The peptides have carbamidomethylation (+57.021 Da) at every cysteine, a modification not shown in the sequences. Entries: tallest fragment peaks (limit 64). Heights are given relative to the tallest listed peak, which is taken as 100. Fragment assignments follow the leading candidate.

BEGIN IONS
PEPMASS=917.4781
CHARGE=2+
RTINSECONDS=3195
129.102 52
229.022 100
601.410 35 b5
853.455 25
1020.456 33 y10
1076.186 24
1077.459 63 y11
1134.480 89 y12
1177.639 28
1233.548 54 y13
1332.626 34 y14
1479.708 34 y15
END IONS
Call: KIIFVVGGPGSGKGTQCE
ID confidence: fairly high, 90%
Lower-ranked matches: none close
Molecular formula: C80H132N22O25S | Theoretical neutral mass: 1832.9455 Da | Backbone bonds with an ion: 6 of 17 | Taxon: Homo sapiens | Measured neutral mass: 1832.942 Da

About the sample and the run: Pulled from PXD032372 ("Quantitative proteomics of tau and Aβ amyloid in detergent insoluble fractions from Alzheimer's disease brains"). The sample was sourced from Homo sapiens. Sample conditions: material: frontal cortex; clinical group: Alzheimer's disease. Cleavage enzyme: Lys-N. Fragmentation was carried out by HCD, with Orbitrap Eclipse as the instrument.